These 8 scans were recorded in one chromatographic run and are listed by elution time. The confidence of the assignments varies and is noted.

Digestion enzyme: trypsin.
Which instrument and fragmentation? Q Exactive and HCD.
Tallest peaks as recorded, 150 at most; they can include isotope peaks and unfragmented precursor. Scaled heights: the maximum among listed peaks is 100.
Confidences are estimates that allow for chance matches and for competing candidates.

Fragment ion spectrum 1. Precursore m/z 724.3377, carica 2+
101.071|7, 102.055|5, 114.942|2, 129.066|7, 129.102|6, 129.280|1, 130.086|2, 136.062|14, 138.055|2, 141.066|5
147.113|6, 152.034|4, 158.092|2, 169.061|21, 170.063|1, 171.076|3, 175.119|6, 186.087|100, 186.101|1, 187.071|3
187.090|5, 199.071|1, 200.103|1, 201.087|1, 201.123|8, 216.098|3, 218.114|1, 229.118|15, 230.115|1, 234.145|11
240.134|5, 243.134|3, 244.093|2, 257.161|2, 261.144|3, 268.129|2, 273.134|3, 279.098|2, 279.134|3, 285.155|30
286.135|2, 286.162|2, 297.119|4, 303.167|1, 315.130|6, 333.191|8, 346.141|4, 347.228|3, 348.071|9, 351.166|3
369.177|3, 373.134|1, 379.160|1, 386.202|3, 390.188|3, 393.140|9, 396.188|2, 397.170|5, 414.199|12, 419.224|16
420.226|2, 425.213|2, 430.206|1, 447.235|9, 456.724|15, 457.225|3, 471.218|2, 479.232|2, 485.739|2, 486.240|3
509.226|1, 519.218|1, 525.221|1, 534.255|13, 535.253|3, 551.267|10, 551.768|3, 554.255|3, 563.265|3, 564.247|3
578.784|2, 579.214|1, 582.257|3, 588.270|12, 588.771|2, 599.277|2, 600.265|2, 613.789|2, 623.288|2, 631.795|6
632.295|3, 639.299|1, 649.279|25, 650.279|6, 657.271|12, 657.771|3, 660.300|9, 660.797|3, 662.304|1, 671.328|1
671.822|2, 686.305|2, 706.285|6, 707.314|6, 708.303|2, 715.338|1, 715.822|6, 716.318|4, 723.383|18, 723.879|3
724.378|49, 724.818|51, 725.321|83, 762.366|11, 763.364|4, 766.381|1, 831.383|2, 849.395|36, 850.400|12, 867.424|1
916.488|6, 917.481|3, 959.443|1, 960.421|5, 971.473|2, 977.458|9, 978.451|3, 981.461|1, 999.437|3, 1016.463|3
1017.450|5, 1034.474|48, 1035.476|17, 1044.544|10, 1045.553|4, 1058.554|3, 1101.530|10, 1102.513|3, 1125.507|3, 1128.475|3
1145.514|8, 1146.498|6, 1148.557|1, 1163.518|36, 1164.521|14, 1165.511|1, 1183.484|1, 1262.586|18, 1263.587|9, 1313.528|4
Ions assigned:
147.113 → y1
234.145 → y2
419.224 → y4
534.255 → y5
649.279 → y6
762.366 → y7
849.395 → y8
977.458 → y9
1034.474 → y10
1163.518 → y11
582.257 → y11++
1262.586 → y12
631.795 → y12++
186.087 → b2
285.155 → b3
414.199 → b4
471.218 → b5
599.277 → b6
686.305 → b7
129.102 → y1-H2O
130.086 → y1-NH3
831.383 → y8-H2O
959.443 → y9-H2O
960.421 → y9-NH3
1016.463 → y10-H2O
1017.450 → y10-NH3
509.226 → y10-NH3++
1145.514 → y11-H2O
1146.498 → y11-NH3
623.288 → y12-NH3++
169.061 → b2-NH3
268.129 → b3-NH3
396.188 → b4-H2O
397.170 → b4-NH3
158.092 → a2
257.161 → a3
386.202 → a4
715.338 → p-H2O++
715.822 → p-NH3++
187.071 → internal EG
201.123 → internal SI
216.098 → internal QS
229.118 → internal VE
286.135 → internal VEG
297.119 → internal EGQ-H2O
315.130 → internal EGQ
101.071 → immonium Q
102.055 → immonium E
170.063 → b2-NH3 13C
187.090 → b2 13C
286.162 → b3 13C
420.226 → y4 13C
535.253 → y5 13C
632.295 → y12++ 13C
650.279 → y6 13C
716.318 → p-NH3++ 13C
763.364 → y7 13C
850.400 → y8 13C
978.451 → y9 13C
1035.476 → y10 13C
1164.521 → y11 13C
1165.511 → y11 13C2
1263.587 → y12 13C
Leading candidate: GQVEGQSIDN[Deamidated]GQSK
Confidence: near certain
Monoisotopic mass: 1446.6587 Da
Order taken from the database: G1-Q2, G11-Q12

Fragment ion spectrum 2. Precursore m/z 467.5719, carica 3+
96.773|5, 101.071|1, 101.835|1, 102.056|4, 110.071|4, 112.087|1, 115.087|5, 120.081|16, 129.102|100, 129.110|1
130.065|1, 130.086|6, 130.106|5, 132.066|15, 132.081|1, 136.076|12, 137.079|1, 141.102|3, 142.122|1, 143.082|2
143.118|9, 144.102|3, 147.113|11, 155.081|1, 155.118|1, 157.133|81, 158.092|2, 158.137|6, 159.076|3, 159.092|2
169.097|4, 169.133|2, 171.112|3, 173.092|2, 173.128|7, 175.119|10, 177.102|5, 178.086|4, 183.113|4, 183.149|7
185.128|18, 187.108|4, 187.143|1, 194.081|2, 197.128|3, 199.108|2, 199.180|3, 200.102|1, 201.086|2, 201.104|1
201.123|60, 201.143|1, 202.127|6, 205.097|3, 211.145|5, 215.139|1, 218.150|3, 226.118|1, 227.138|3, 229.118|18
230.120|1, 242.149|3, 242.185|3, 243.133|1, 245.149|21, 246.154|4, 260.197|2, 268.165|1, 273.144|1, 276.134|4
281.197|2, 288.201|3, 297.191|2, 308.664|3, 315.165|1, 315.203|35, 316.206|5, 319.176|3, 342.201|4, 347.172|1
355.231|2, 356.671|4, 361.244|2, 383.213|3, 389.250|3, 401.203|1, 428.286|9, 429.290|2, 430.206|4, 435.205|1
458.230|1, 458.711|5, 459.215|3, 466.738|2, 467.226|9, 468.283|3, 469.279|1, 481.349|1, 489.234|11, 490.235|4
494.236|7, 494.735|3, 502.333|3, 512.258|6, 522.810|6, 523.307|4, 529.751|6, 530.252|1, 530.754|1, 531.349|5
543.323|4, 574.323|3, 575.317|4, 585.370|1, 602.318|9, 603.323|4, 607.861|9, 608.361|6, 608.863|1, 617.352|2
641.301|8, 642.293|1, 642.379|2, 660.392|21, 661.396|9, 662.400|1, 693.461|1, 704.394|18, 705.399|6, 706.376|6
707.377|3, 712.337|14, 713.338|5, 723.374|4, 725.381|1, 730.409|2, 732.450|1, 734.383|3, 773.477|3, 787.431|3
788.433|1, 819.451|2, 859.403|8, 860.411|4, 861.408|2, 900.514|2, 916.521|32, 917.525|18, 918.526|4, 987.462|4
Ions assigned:
175.119 → y1
383.213 → y3
512.258 → y4
641.301 → y5
712.337 → y6
356.671 → y6++
859.403 → y7
430.206 → y7++
458.711 → y8++
987.462 → y9
494.236 → y9++
529.751 → y10++
229.118 → b2
342.201 → b3
158.092 → y1-NH3
201.123 → a2
200.102 → internal AAG
276.134 → internal AGF
347.172 → internal AAGF
102.056 → immonium E
110.071 → immonium H
112.087 → immonium R-NH3
120.081 → immonium F
129.110 → immonium R
202.127 → a2 13C
230.120 → b2 13C
459.215 → y8++ 13C
494.735 → y9++ 13C
530.252 → y10++ 13C
530.754 → y10++ 13C2
713.338 → y6 13C
860.411 → y7 13C
861.408 → y7 13C2
Leading candidate: DLLAAGFAEEHAR with an M+1 precursor
Confidence: near certain
Monoisotopic mass: 1398.6892 Da
Order taken from the database: D1-L2, H11-A12

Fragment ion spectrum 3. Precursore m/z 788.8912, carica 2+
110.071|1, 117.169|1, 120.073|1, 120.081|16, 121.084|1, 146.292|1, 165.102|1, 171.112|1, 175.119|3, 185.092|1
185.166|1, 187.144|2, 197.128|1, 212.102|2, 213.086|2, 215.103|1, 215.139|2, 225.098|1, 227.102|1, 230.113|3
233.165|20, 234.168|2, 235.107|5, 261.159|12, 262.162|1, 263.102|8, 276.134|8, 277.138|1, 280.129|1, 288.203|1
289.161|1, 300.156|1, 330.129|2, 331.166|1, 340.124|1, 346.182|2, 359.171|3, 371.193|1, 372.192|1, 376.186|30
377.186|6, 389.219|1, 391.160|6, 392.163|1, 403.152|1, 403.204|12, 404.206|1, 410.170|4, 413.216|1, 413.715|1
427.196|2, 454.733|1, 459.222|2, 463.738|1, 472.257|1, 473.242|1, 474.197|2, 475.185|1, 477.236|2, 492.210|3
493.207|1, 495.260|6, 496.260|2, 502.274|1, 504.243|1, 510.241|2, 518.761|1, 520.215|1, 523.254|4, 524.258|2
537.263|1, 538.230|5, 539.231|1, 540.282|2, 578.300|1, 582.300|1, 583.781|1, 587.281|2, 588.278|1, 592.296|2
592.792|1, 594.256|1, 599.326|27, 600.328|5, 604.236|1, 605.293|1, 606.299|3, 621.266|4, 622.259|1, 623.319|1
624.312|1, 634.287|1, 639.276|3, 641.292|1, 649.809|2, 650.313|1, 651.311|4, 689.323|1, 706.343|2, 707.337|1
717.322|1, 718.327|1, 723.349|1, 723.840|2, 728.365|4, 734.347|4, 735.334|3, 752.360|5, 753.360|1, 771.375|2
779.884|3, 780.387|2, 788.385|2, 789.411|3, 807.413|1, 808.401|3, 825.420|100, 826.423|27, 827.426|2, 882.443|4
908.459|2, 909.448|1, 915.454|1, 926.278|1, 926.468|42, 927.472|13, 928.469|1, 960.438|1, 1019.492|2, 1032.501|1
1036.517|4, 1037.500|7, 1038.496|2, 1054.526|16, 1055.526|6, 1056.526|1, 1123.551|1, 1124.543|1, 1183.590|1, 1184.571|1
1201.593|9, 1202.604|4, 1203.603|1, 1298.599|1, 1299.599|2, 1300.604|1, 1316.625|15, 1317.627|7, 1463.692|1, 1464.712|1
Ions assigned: no assignments
Leading candidate: no confident match

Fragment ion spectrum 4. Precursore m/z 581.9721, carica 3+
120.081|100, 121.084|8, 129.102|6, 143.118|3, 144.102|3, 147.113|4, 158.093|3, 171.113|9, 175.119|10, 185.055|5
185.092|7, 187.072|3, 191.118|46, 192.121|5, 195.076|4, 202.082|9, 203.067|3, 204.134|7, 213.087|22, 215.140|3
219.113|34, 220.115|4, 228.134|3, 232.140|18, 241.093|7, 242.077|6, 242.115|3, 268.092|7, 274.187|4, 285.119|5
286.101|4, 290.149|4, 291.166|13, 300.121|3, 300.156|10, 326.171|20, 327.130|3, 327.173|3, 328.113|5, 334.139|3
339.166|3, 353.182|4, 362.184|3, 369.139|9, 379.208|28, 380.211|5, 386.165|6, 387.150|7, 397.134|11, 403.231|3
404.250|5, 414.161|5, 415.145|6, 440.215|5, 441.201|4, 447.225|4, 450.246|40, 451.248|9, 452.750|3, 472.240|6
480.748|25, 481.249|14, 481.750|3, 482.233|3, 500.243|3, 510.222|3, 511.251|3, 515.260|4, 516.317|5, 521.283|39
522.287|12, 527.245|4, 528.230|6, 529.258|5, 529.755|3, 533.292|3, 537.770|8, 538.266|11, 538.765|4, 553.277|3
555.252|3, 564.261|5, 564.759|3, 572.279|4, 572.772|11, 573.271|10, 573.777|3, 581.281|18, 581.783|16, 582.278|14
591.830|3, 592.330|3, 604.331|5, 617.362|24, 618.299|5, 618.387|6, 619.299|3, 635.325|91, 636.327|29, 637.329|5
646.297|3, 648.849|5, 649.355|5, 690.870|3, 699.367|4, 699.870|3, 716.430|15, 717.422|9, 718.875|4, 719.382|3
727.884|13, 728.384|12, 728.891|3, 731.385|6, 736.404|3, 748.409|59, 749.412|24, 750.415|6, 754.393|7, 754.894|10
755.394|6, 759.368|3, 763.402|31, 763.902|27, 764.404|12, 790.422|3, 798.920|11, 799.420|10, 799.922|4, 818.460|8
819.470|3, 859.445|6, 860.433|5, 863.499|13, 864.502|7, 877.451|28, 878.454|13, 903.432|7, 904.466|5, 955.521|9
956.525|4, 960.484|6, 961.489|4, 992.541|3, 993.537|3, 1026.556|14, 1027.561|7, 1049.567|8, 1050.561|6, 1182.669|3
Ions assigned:
147.113 → y1
204.134 → y2
291.166 → y3
404.250 → y4
591.830 → y12++
648.849 → y13++
699.367 → y14++
727.884 → y15++
763.402 → y16++
798.920 → y17++
219.113 → b2
290.149 → b3
129.102 → y1-H2O
754.393 → y16-H2O++
754.894 → y16-NH3++
191.118 → a2
300.156 → internal LAD
379.208 → internal GIAH
120.081 → immonium F
121.084 → immonium F 13C
192.121 → a2 13C
220.115 → b2 13C
380.211 → internal GIAH 13C
592.330 → y12++ 13C
649.355 → y13++ 13C
699.870 → y14++ 13C
728.384 → y15++ 13C
728.891 → y15++ 13C2
755.394 → y16-NH3++ 13C
763.902 → y16++ 13C
764.404 → y16++ 13C2
799.420 → y17++ 13C
799.922 → y17++ 13C2
Leading candidate: FAAGTNGIAHTLADLSGK
Confidence: near certain
Monoisotopic mass: 1742.8951 Da
Order taken from the database: G7-D14

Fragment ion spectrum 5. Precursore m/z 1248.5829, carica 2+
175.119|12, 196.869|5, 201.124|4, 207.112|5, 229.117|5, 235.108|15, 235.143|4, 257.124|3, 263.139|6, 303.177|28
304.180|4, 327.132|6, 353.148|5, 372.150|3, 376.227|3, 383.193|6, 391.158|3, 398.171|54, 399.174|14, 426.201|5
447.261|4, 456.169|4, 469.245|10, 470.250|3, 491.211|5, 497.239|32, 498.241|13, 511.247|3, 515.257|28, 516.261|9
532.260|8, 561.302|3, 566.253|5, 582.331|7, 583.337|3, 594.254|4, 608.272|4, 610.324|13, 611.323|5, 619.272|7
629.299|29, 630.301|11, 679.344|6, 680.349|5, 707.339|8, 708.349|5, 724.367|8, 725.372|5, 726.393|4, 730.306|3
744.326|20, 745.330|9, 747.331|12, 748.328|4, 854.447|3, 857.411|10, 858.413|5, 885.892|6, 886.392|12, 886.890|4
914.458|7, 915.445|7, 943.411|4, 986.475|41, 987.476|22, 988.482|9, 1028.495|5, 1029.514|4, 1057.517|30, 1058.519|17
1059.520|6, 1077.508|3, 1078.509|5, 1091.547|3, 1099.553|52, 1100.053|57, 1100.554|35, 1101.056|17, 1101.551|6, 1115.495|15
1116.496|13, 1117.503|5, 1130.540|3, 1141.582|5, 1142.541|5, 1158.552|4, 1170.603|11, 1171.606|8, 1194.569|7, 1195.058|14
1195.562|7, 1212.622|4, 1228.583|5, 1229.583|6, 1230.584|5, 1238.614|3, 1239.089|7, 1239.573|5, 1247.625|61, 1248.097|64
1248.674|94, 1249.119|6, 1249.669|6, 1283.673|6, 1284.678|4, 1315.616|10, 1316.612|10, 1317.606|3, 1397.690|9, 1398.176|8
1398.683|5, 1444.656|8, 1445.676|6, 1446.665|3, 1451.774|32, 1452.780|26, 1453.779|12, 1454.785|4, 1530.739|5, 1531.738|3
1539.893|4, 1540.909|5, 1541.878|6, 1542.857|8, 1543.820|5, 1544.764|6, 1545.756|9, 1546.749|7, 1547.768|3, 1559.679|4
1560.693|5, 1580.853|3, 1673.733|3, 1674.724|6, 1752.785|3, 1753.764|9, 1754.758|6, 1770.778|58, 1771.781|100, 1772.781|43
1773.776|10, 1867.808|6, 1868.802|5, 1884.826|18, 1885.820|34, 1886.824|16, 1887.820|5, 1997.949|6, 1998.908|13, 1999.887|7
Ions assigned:
175.119 → y1
303.177 → y2
515.257 → y4
629.299 → y5
744.326 → y6
857.411 → y7
1115.495 → y9
1228.583 → y10
1315.616 → y11
1444.656 → y12
1559.679 → y13
1673.733 → y14
1770.778 → y15
885.892 → y15++
1884.826 → y16
235.108 → b2
398.171 → b3
497.239 → b4
610.324 → b5
724.367 → b6
1753.764 → y15-NH3
1867.808 → y16-NH3
707.339 → b6-NH3
207.112 → a2
469.245 → a4
582.331 → a5
201.124 → internal SI
229.117 → internal ID
235.143 → internal YV-CO
263.139 → internal YV
327.132 → internal YY
376.227 → internal YVL
426.201 → internal YYV
456.169 → internal PNDE
304.180 → y2 13C
399.174 → b3 13C
470.250 → a4 13C
498.241 → b4 13C
516.261 → y4 13C
583.337 → a5 13C
611.323 → b5 13C
630.301 → y5 13C
708.349 → b6-NH3 13C
725.372 → b6 13C
745.330 → y6 13C
858.413 → y7 13C
886.392 → y15++ 13C
886.890 → y15++ 13C2
1116.496 → y9 13C
1117.503 → y9 13C2
1229.583 → y10 13C
1230.584 → y10 13C2
1316.612 → y11 13C
1317.606 → y11 13C2
1445.676 → y12 13C
1446.665 → y12 13C2
1560.693 → y13 13C
1674.724 → y14 13C
1754.758 → y15-NH3 13C
1771.781 → y15 13C
1772.781 → y15 13C2
1773.776 → y15 13C3
1868.802 → y16-NH3 13C
1885.820 → y16 13C
1886.824 → y16 13C2
1887.820 → y16 13C3
Leading candidate: AYYVLNPNDESIEEIDNPDQR with an M+2 precursor
Confidence: very likely
Monoisotopic mass: 2493.1296 Da
Order taken from the database: A1-Y2, P18-D19

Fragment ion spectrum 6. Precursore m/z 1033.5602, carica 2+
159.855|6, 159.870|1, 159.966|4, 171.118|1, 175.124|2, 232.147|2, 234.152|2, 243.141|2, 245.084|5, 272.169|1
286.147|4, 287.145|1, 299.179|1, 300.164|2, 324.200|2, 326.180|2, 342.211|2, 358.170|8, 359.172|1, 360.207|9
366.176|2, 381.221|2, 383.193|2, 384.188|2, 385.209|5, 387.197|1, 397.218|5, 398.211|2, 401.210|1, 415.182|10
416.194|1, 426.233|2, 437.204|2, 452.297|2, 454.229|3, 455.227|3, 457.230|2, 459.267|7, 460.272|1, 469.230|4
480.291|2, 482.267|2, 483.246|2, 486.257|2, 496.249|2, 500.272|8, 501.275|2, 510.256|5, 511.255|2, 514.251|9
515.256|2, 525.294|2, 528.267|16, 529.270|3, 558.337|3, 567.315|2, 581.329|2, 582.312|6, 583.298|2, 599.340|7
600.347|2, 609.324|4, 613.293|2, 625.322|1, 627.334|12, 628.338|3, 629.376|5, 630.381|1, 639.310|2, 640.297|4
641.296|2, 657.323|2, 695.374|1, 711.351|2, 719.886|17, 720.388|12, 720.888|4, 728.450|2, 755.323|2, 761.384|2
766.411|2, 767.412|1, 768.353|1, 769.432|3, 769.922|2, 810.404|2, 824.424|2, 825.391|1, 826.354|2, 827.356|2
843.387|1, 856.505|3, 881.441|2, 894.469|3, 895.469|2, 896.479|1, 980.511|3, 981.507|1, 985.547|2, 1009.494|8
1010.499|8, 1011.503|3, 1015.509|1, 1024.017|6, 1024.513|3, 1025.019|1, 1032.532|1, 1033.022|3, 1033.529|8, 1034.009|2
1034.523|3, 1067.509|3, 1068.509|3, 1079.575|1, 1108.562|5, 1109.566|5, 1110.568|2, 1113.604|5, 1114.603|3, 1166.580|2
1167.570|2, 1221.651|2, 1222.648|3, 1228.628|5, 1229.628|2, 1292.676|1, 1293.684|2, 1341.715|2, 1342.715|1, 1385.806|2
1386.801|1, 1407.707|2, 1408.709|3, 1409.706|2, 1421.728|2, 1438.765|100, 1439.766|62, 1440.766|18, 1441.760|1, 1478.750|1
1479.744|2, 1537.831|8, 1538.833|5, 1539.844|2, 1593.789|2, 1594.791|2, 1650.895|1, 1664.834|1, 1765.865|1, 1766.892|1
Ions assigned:
360.207 → y4
459.267 → y5
558.337 → y6
629.376 → y7
728.450 → y8
856.505 → y9
985.547 → y10
1113.604 → y11
1228.628 → y12
1341.715 → y13
1438.765 → y14
719.886 → y14++
1537.831 → y15
769.432 → y15++
1650.895 → y16
415.182 → b4
528.267 → b5
627.334 → b6
1421.728 → y14-NH3
510.256 → b5-H2O
609.324 → b6-H2O
500.272 → a5
599.340 → a6
454.229 → internal PLDQ
457.230 → internal DELV
460.272 → y5 13C
501.275 → a5 13C
511.255 → b5-H2O 13C
529.270 → b5 13C
600.347 → a6 13C
628.338 → b6 13C
630.381 → y7 13C
720.388 → y14++ 13C
720.888 → y14++ 13C2
769.922 → y15++ 13C
1114.603 → y11 13C
1229.628 → y12 13C
1342.715 → y13 13C
1439.766 → y14 13C
1440.766 → y14 13C2
1441.760 → y14 13C3
1538.833 → y15 13C
1539.844 → y15 13C2
Leading candidate: GLDELVPLDQEQVAVVGAGR with an M+1 precursor
Confidence: very likely
Monoisotopic mass: 2064.0851 Da
Order taken from the database: G1-E4, G17-R20

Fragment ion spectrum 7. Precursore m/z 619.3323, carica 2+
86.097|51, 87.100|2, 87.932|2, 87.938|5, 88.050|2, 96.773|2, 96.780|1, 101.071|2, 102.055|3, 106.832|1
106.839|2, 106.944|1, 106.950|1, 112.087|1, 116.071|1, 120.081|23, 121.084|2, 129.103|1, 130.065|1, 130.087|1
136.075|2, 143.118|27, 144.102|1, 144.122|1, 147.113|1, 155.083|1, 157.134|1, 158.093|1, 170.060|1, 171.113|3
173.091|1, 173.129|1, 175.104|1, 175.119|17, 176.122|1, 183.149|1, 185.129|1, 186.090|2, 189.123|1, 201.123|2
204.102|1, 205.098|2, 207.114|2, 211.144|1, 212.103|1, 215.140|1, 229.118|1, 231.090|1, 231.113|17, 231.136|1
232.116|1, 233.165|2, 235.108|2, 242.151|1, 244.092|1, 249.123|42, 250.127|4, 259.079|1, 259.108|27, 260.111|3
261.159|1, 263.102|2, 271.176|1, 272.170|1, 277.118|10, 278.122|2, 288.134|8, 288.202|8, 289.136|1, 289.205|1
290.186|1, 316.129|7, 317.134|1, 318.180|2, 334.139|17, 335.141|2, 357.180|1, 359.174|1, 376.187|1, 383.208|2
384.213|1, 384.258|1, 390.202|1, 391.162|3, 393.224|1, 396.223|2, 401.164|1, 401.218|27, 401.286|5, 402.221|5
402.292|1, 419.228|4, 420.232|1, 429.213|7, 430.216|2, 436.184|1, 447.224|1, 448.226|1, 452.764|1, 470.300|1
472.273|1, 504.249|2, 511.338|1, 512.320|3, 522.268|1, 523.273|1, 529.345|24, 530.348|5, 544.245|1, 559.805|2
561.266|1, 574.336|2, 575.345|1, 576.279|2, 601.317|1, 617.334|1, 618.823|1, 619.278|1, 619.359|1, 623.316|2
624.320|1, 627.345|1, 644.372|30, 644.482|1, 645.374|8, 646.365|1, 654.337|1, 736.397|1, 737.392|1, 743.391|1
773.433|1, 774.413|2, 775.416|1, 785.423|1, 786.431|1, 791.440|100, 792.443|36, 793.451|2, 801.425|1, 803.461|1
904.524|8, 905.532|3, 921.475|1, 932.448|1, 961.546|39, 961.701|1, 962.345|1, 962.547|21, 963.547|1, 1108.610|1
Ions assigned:
175.119 → y1
288.202 → y2
401.286 → y3
529.345 → y4
644.372 → y5
791.440 → y6
396.223 → y6++
904.524 → y7
452.764 → y7++
961.546 → y8
1108.610 → y9
277.118 → b2
334.139 → b3
447.224 → b4
158.093 → y1-NH3
271.176 → y2-NH3
384.258 → y3-NH3
511.338 → y4-H2O
512.320 → y4-NH3
627.345 → y5-NH3
773.433 → y6-H2O
774.413 → y6-NH3
472.273 → y8-H2O++
259.108 → b2-H2O
316.129 → b3-H2O
429.213 → b4-H2O
576.279 → b5-H2O
932.448 → b8-H2O
102.055 → a1
249.123 → a2
419.228 → a4
143.118 → internal GI-CO
171.113 → internal GI
205.098 → internal FG
233.165 → internal IF-CO
235.108 → internal FD-CO
242.151 → internal QL
244.092 → internal DQ
261.159 → internal IF
263.102 → internal FD
318.180 → internal FGI
357.180 → internal DQL
376.187 → internal IFD
391.162 → internal FDQ
504.249 → internal IFDQ
86.097 → immonium L/I
101.071 → immonium Q
112.087 → immonium R-NH3
120.081 → immonium F
87.100 → immonium L/I 13C
121.084 → immonium F 13C
144.122 → internal GI-CO 13C
176.122 → y1 13C
250.127 → a2 13C
260.111 → b2-H2O 13C
278.122 → b2 13C
289.205 → y2 13C
317.134 → b3-H2O 13C
335.141 → b3 13C
402.292 → y3 13C
420.232 → a4 13C
430.216 → b4-H2O 13C
448.226 → b4 13C
530.348 → y4 13C
645.374 → y5 13C
775.416 → y6-NH3 13C
792.443 → y6 13C
793.451 → y6 13C2
905.532 → y7 13C
962.547 → y8 13C
963.547 → y8 13C2
Leading candidate: EFGIFDQLIR
Confidence: near certain
Monoisotopic mass: 1236.6503 Da
Order taken from the database: none

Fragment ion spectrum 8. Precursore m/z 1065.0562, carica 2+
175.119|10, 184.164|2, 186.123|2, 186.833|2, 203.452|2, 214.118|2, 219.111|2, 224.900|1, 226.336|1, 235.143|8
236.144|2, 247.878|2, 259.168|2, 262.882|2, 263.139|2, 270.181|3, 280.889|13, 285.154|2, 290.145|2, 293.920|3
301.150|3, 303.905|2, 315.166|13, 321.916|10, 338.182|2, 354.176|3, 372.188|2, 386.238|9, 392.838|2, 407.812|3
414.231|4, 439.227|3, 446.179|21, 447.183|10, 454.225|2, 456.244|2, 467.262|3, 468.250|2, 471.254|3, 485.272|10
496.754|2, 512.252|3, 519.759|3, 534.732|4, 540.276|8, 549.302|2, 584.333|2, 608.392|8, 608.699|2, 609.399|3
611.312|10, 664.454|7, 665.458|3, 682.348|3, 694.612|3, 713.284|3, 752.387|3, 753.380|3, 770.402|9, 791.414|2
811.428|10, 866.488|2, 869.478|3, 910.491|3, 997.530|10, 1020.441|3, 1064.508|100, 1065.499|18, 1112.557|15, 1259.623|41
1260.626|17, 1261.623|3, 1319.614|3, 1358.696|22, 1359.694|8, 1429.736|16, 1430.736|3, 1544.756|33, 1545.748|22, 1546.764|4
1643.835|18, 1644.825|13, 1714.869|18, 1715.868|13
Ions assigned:
175.119 → y1
338.182 → y2
439.227 → y3
540.276 → y4
611.312 → y5
811.428 → y7
910.491 → y8
997.530 → y9
1112.557 → y10
1259.623 → y11
1358.696 → y12
1429.736 → y13
1544.756 → y14
1643.835 → y15
1714.869 → y16
315.166 → b3
414.231 → b4
485.272 → b5
584.333 → b6
770.402 → b8
869.478 → b9
467.262 → b5-H2O
468.250 → b5-NH3
682.348 → b7-NH3
752.387 → b8-H2O
753.380 → b8-NH3
386.238 → a4
186.123 → internal NV-CO
214.118 → internal NV
270.181 → internal VAV
285.154 → internal NVA
301.150 → internal SNV
372.188 → internal SNVA
1260.626 → y11 13C
1261.623 → y11 13C2
1359.694 → y12 13C
1430.736 → y13 13C
1545.748 → y14 13C
1546.764 → y14 13C2
1644.825 → y15 13C
1715.868 → y16 13C
Leading candidate: LSNVAVDAVFDSVSIATTYR with an M+1 precursor
Confidence: near certain
Monoisotopic mass: 2127.0848 Da
Order taken from the database: L1-N3, S14-I15